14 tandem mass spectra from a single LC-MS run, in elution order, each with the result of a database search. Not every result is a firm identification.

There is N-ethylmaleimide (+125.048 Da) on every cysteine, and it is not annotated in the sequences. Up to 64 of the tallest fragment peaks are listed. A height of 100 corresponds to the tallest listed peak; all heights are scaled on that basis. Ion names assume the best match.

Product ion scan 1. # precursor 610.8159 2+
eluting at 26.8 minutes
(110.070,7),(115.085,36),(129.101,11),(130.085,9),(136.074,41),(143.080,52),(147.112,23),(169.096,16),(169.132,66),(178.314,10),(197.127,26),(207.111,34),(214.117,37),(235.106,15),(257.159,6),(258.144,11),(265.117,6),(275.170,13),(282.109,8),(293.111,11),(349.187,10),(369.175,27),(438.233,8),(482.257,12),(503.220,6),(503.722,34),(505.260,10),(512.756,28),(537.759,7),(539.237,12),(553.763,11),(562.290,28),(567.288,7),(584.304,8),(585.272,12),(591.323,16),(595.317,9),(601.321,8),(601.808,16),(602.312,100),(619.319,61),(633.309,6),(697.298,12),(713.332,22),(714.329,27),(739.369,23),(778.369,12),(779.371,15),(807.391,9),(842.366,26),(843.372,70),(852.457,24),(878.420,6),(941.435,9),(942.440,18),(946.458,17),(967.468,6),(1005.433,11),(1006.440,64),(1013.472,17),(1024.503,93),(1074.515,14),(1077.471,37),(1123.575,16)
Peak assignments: imm H at 110.07, y1-H2O at 129.10, y1-NH3 at 130.09, y1 at 147.11, a2 at 169.13, b2 at 197.13, y2-H2O at 257.16, y2-NH3 at 258.14, y2 at 275.17, b4 at 369.18, b5 at 482.26, y4 at 505.26, y9^2 at 512.76, b10^2 at 537.76, y10^2 at 562.29, y5-H2O at 584.30, a6 at 591.32, p-H2O^2 at 601.81, y5 at 602.31, b6 at 619.32, y6 at 739.37, y7 at 852.46, b9 at 946.46, y8 at 967.47, y9 at 1024.50, b10 at 1074.52, y10 at 1123.58
Best hit: PVGDLHPTEQK
How sure: 0.99
Next best: n/a
Modified residues: none; Precursor mass error: -2.0 ppm; Matched intensity: 48%

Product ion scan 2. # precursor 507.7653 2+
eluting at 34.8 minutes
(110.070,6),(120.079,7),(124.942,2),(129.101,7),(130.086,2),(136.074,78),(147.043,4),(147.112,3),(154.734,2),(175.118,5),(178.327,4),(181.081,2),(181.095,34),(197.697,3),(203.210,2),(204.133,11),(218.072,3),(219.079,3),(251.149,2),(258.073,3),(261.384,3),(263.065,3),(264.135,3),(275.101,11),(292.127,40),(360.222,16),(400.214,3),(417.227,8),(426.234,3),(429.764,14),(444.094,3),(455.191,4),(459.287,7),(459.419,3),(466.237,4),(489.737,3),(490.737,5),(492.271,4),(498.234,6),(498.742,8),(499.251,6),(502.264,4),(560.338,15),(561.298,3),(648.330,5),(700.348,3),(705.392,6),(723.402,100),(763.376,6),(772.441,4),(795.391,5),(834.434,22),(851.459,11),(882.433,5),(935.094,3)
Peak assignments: y1-H2O at 129.10, y1-NH3 at 130.09, imm Y at 136.07, y1 at 147.11, y2 at 204.13, a2 at 264.14, b2-NH3 at 275.10, b2 at 292.13, y4 at 360.22, y8-H2O^2 at 417.23, y8^2 at 426.23, b3 at 455.19, y5 at 459.29, p-NH3^2 at 499.25, y6 at 560.34, y7-H2O at 705.39, y7 at 723.40, y8-NH3 at 834.43, y8 at 851.46
Best hit: YQYTVGVGK
How sure: 0.99
Next best: n/a
Modified residues: none; Precursor mass error: -2.1 ppm; Matched intensity: 67%

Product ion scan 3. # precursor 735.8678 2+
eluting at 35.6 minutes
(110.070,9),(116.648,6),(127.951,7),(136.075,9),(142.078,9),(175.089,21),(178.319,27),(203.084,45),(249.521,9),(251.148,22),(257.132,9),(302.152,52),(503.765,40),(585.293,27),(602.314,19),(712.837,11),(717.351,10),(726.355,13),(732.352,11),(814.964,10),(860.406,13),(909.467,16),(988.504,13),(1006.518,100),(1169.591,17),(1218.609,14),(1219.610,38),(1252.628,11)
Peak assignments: imm H at 110.07, imm Y at 136.08, a2 at 175.09, b2 at 203.08, b3 at 302.15, y9^2 at 503.77, y10^2 at 585.29, y8 at 909.47, y9 at 1006.52, y10 at 1169.59
Best hit: AMVYPFGGHHVQK
How sure: 0.85
Next best: n/a
Modified residues: none; Precursor mass error: -1.9 ppm; Matched intensity: 57%

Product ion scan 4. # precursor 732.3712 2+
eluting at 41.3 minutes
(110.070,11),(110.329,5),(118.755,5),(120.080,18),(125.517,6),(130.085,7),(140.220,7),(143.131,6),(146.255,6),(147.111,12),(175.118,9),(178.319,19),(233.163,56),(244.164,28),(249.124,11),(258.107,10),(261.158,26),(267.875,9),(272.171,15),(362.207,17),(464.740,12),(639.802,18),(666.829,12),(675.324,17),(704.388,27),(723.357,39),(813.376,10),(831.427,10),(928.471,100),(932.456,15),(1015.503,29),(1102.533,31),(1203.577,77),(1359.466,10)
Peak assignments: imm F at 120.08, y1-NH3 at 130.09, y1 at 147.11, a2 at 233.16, internal-FT at 249.12, b2 at 261.16, b3 at 362.21, y8^2 at 464.74, y12-H2O^2 at 666.83, p-H2O^2 at 723.36, y7 at 831.43, y8 at 928.47, y9 at 1015.50, y10 at 1102.53, y11 at 1203.58
Best hit: IFTSSPEDQQLAK
How sure: 0.99
Next best: n/a
Modified residues: none; Precursor mass error: -1.7 ppm; Matched intensity: 66%

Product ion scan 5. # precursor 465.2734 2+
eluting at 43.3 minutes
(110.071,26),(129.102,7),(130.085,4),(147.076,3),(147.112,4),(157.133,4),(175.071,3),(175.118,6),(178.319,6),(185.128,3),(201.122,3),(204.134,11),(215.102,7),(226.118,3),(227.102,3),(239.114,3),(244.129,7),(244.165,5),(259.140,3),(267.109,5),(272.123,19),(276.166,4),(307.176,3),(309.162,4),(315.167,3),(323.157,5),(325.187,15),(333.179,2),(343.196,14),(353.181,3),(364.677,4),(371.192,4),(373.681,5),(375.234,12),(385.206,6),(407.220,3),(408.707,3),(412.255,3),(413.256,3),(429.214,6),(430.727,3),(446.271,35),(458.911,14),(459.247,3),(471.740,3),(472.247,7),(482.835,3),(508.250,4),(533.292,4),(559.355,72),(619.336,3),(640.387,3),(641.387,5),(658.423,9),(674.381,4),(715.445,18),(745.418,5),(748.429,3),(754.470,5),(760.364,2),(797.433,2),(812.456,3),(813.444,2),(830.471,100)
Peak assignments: internal-LA-CO at 157.13, y1 at 175.12, internal-LA at 185.13, internal-VT at 201.12, b2 at 215.10, a3 at 244.13, y2-NH3 at 259.14, b3 at 272.12, y2 at 276.17, a4 at 343.20, b4-H2O at 353.18, b4 at 371.19, y3 at 375.23, internal-N[Deamidated]GVL at 385.21, y4 at 446.27, y5 at 559.36, y6 at 658.42, y7 at 715.45, y8-H2O at 812.46, y8-NH3 at 813.44, y8 at 830.47
Best hit: VN[Deamidated]GVLAVTR
How sure: 0.99
Next best: n/a
Modified residues: deamidation on N2; Precursor mass error: -2.1 ppm; Matched intensity: 61%

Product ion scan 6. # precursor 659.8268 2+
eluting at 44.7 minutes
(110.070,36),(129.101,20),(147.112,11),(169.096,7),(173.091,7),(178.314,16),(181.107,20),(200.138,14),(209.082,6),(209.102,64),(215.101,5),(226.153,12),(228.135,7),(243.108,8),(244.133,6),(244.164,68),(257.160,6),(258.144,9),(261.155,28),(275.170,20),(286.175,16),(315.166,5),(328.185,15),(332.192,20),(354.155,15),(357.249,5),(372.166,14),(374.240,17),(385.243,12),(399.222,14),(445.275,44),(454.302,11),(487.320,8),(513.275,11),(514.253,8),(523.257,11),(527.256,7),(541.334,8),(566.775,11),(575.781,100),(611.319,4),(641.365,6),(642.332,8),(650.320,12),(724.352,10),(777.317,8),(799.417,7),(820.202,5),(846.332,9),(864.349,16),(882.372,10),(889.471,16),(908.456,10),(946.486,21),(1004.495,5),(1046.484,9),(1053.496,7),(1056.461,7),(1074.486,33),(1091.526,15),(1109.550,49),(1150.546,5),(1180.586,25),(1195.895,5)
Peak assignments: imm H at 110.07, y1-H2O at 129.10, y1 at 147.11, a2 at 181.11, b2 at 209.10, y2-H2O at 226.15, y2 at 244.16, b3-H2O at 354.16, y3 at 357.25, b3 at 372.17, y4 at 454.30, y5 at 541.33, p-H2O^2 at 650.32, b6 at 777.32, y7 at 799.42, b7-H2O at 846.33, b7 at 864.35, y8 at 946.49, a9 at 1046.48, b9 at 1074.49, y9 at 1109.55, y10 at 1180.59
Best hit: HAYFEESPLPK selected as M+1
How sure: 0.99
Next best: n/a
Modified residues: none; Matched intensity: 46%

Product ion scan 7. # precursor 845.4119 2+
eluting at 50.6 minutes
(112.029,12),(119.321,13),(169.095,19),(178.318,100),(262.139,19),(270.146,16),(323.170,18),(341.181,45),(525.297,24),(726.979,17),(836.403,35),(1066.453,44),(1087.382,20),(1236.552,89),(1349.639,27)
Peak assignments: b2 at 169.10, y2 at 262.14, b3 at 270.15, b4-H2O at 323.17, b4 at 341.18, b6 at 525.30, p-H2O^2 at 836.40, y10 at 1066.45, y12 at 1236.55, y13 at 1349.64
Best hit: PATAIAVDSSDEASLDK
How sure: 0.90
Next best: n/a
Modified residues: none; Precursor mass error: -0.7 ppm; Matched intensity: 68%

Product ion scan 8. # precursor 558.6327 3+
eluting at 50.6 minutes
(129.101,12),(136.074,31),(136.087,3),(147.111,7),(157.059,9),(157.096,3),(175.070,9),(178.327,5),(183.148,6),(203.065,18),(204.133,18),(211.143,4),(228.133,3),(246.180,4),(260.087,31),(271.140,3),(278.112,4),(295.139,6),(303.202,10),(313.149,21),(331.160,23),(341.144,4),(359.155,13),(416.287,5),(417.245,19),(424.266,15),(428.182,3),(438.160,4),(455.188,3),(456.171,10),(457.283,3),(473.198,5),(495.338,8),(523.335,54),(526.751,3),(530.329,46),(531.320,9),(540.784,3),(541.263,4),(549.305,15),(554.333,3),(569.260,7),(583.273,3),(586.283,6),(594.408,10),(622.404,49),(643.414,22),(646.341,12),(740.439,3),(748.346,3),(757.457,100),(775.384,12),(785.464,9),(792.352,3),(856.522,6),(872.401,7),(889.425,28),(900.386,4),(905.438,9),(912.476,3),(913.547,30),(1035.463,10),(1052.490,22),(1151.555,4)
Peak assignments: y1-H2O at 129.10, imm Y at 136.07, y1 at 147.11, y2 at 246.18, y4 at 416.29, b4 at 424.27, a5 at 495.34, b5 at 523.34, y9^2 at 526.75, a6 at 594.41, b6 at 622.40, y6 at 646.34, y7 at 775.38, b7 at 785.46, y8-NH3 at 872.40, y8 at 889.43, y9-NH3 at 1035.46, y9 at 1052.49, y10 at 1151.56
Best hit: RGPLVVYNEDN[Deamidated]GIVK
How sure: 0.95
Next best: n/a
Modified residues: deamidation on N11; Precursor mass error: -1.3 ppm; Matched intensity: 37%

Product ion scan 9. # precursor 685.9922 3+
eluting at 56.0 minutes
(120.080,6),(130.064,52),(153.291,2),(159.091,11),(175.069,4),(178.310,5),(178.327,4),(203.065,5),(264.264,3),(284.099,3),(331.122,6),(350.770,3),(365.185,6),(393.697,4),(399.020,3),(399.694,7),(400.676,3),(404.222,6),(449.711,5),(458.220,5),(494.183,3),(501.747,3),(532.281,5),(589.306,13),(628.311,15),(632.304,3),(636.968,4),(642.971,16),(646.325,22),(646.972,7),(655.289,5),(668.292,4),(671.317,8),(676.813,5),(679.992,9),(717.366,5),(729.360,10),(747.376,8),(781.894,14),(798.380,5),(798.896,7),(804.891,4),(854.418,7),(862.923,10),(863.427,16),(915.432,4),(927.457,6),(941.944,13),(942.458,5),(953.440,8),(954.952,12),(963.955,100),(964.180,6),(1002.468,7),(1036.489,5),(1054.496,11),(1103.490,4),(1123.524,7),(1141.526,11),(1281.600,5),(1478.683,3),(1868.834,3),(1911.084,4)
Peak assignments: imm F at 120.08, imm W at 159.09, a2 at 175.07, b2 at 203.07, b3 at 331.12, y9^2 at 365.19, y4 at 404.22, y10-NH3^2 at 449.71, y10^2 at 458.22, b4 at 494.18, y11^2 at 501.75, y6 at 532.28, y7 at 589.31, y8-H2O at 628.31, y8 at 646.33, b11-H2O^2 at 655.29, p-H2O^3 at 679.99, y9 at 729.36, y16^2 at 781.89, y17-H2O^2 at 854.42, y17^2 at 863.43, y10 at 915.43, y18^2 at 927.46, b8 at 953.44, y11 at 1002.47, b9-H2O at 1036.49, b9 at 1054.50, b10-H2O at 1123.52, b10 at 1141.53
Best hit: SDQYGRVFTSWT[Dehydrated]GGGAAASR
How sure: 0.85
Next best: n/a
Modified residues: dehydration on T12; Precursor mass error: -0.5 ppm; Matched intensity: 42%

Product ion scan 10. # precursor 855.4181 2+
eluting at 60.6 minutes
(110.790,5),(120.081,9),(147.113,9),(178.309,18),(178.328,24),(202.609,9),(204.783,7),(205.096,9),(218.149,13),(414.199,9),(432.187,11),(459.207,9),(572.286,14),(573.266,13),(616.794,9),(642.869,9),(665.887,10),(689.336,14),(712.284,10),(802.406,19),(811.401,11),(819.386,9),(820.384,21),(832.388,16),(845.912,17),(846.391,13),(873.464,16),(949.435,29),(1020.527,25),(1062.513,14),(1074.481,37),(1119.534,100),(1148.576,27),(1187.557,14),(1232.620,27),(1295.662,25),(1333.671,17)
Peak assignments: imm F at 120.08, b4 at 414.20, b6 at 689.34, y8 at 802.41, y15^2 at 811.40, b7-NH3 at 819.39, b7-NH3+i at 820.38, p-H2O^2 at 845.91, y9 at 873.46, b9 at 1020.53, y11 at 1148.58, y12 at 1295.66
Best hit: SPTQFQFALNSAGANR selected as M+1
How sure: 0.80
Next best: n/a

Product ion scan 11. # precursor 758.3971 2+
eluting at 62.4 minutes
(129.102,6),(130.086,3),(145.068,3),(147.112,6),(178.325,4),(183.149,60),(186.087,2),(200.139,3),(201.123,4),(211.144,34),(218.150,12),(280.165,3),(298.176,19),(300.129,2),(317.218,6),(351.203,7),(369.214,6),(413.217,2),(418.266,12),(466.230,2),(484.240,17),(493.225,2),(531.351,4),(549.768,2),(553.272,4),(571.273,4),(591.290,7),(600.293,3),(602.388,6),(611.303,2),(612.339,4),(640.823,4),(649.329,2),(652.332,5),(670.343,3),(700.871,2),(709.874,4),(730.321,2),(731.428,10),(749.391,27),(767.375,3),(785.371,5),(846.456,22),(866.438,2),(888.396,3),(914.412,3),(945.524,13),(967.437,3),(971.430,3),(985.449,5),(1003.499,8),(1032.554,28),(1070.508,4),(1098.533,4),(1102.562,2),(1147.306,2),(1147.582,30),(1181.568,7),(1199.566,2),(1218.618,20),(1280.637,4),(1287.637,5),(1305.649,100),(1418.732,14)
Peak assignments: y1-H2O at 129.10, y1-NH3 at 130.09, y1 at 147.11, a2 at 183.15, y2-H2O at 200.14, y2-NH3 at 201.12, b2 at 211.14, y2 at 218.15, b3-H2O at 280.17, b3 at 298.18, y3 at 317.22, b4-H2O at 351.20, b4 at 369.21, y4 at 418.27, b5-H2O at 466.23, b5 at 484.24, y5 at 531.35, b6 at 571.27, y6 at 602.39, b7-H2O at 652.33, b7 at 670.34, y14-H2O^2 at 700.87, y14^2 at 709.87, y7 at 731.43, p-H2O^2 at 749.39, b8 at 785.37, y8 at 846.46, b9 at 914.41, y9 at 945.52, b10-H2O at 967.44, b10 at 985.45, y10 at 1032.55, b11 at 1098.53, y11 at 1147.58, b12-H2O at 1181.57, b12 at 1199.57, y12 at 1218.62, b13-H2O at 1280.64, y13-H2O at 1287.64, y13 at 1305.65, y14 at 1418.73
Best hit: PLSADSVDEALTVAK
How sure: 0.90
Next best: n/a
Modified residues: none; Precursor mass error: -2.1 ppm; Matched intensity: 88%

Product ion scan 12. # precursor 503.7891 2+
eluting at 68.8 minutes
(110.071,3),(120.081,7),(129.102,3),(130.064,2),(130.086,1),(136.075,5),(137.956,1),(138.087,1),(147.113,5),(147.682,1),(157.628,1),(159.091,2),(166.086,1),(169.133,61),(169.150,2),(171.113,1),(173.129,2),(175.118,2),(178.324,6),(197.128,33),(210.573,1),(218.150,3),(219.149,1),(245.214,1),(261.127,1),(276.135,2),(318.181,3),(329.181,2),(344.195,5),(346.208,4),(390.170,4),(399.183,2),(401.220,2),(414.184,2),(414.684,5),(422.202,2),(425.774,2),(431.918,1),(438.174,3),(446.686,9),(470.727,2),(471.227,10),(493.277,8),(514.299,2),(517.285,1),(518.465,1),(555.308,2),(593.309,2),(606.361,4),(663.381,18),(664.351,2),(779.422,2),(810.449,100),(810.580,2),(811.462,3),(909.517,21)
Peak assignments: imm F at 120.08, y1-H2O at 129.10, y1-NH3 at 130.09, y1 at 147.11, a2 at 169.13, internal-GL at 171.11, b2 at 197.13, y2 at 218.15, internal-FQ at 276.14, internal-FGL at 318.18, y3-NH3 at 329.18, b3 at 344.20, y3 at 346.21, b4 at 401.22, y4 at 493.28, b5 at 514.30, y5 at 606.36, y6 at 663.38, y7 at 810.45, y8 at 909.52
Best hit: PVFGLFQAK
How sure: 0.99
Next best: n/a
Modified residues: none; Precursor mass error: -1.1 ppm; Matched intensity: 75%

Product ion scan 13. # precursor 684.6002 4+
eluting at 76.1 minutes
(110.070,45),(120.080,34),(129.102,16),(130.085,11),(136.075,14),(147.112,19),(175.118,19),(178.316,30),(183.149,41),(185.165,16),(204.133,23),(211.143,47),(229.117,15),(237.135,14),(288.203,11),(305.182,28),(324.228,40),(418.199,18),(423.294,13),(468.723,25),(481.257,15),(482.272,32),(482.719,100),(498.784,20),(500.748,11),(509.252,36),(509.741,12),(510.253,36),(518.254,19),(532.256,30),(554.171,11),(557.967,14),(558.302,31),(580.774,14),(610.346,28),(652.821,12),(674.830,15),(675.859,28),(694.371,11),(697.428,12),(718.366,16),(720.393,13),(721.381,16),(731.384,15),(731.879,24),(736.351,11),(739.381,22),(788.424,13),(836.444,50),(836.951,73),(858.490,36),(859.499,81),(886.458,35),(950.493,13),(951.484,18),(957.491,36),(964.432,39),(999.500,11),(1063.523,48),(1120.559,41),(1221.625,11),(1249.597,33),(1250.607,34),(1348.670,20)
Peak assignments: imm H at 110.07, imm F at 120.08, imm Y at 136.08, y1 at 175.12, internal-PL-CO at 183.15, internal-PL at 211.14, internal-EV at 229.12, b2 at 237.14, y2 at 288.20, internal-PLL at 324.23, b7^2 at 418.20, internal-VPLL at 423.29, b8^2 at 482.72, b9^2 at 532.26, y14^3 at 557.97, y14^3+i at 558.30, b10^2 at 580.77, y5 at 610.35, y11^2 at 674.83, y6-H2O at 721.38, y12^2 at 731.38, y12^2+i at 731.88, y6 at 739.38, y14^2 at 836.44, y14^2+i at 836.95, y7 at 886.46, y16^2 at 950.49, y8 at 957.49, b8 at 964.43, b9-CH4SO at 999.50, y9 at 1120.56, y10 at 1249.60, y10+i at 1250.61, y11 at 1348.67
Best hit: VHLHM[Oxidation]SNEVPLLVEYAFEQGHIR selected as M+1
How sure: 0.75
Next best: VHLH[Oxidation]MSNEVPLLVEYAFEQGHIR selected as M+1, 0.20
The fragments leave the site open.

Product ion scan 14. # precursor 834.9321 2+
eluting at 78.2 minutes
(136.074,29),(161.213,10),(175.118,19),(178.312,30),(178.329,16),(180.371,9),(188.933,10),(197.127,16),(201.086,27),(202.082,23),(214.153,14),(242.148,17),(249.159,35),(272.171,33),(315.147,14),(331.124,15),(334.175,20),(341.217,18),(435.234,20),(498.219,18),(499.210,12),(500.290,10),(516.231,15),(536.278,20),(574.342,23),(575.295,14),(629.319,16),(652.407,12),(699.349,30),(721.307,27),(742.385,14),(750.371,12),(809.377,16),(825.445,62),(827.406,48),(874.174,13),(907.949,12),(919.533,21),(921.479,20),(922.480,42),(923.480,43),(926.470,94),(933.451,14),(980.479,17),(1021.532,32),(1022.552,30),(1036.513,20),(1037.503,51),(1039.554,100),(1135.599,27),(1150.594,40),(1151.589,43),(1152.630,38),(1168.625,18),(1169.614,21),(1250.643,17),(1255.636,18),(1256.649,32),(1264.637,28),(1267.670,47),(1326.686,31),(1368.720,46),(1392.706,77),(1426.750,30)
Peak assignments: imm Y at 136.07, y1 at 175.12, b2 at 201.09, y2 at 272.17, internal-IVQ at 341.22, y3 at 435.23, b5-H2O at 498.22, b5 at 516.23, y4 at 536.28, b6 at 629.32, y5 at 699.35, b7 at 742.39, p-H2O^2 at 825.45, y6 at 827.41, y7 at 926.47, y8-H2O at 1021.53, y8 at 1039.55, y9-NH3 at 1135.60, y9 at 1152.63, y10-NH3 at 1250.64, y10 at 1267.67, y11 at 1368.72
Best hit: EAVTDIIVQYTYPR selected as M+1
How sure: 0.99
Next best: n/a
Modified residues: none; Matched intensity: 44%

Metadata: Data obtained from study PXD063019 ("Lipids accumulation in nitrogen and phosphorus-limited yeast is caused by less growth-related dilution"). Species in the dataset: Yarrowia lipolytica and Rhodotorula toruloides. Recorded for this sample: strain: IFO0880; material: cells; method: label-free data-dependent acquisition, Orbitrap Fusion Lumos. The sample was digested using trypsin. Peptides were fragmented with HCD.